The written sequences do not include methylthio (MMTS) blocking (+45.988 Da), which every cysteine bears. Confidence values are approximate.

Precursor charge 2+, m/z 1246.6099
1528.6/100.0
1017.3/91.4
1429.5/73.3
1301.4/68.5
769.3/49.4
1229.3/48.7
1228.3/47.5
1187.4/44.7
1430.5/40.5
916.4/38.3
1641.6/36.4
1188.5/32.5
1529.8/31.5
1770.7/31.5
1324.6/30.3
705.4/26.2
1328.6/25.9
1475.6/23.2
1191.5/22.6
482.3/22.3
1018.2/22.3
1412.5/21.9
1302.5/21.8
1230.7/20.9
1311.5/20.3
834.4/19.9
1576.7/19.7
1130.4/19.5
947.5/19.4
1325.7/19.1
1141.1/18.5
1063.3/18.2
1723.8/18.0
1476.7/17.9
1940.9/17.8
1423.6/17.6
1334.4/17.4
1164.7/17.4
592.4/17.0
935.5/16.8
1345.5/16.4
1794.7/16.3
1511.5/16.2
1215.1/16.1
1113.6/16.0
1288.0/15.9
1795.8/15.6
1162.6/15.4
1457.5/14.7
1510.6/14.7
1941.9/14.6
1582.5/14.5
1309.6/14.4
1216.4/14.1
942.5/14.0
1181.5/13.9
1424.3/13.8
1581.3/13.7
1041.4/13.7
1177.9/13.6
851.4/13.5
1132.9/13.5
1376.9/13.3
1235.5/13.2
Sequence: QFFEGLEIVQNGITFATDYSGR (prob. 99%)
PTMs: none | Calculated monoisotopic mass: 2491.2020 Da | Mass error: +1.3 ppm | Explained intensity: 59% | Bonds covered: 13 of 21 | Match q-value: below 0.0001 | Protein: RRM domain-containing protein (BEMITA_LOCUS3482, A0A9P0CDV2) | Protein's organism: Bemisia tabaci | Observed mass: 2491.205 Da | Residues whose order the peaks leave open: Q1-E4, T17-R22
What each peak is: 1528.6 y14 | 1017.3 y9 | 1429.5 y13 | 1301.4 y12 | 769.3 y7 | 1187.4 y11 | 1430.5 y13 isotope | 916.4 y8 | 1641.6 y15 | 1188.5 y11 isotope | 1770.7 y16 | 1475.6 b13 | 1191.5 b10 | 1018.2 y9 isotope | 1412.5 y13-NH3 | 1302.5 y12 isotope | 1576.7 b14 | 1130.4 y10 | 1063.3 b9 | 1723.8 b15 | 1476.7 b13 isotope | 1940.9 y18 | 1345.5 b12-NH3 | 1794.7 b16 | 1511.5 y14-NH3 | 1795.8 b16 isotope | 1457.5 b13-H2O | 1510.6 y14-H2O | 1941.9 y18 isotope | 942.5 y17²⁺

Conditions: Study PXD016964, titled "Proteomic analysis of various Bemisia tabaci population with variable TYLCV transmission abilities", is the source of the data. Material from Bemisia tabaci was analysed. Whole-body proteomes of nine laboratory-reared whitefly populations from two cryptic species (MEAM1 and MED) differing in their ability to transmit Tomato yellow leaf curl virus were compared. The aim was to find insect and bacterial symbiont proteins associated with efficient virus transmission, with three biological and three technical replicates per population. Sample details: material: whole adult insects; medium: cotton seedlings. Protease for the digest: trypsin. Measurements were performed with LTQ Orbitrap Velos as the instrument. Fragment tolerance: 0.5 m/z.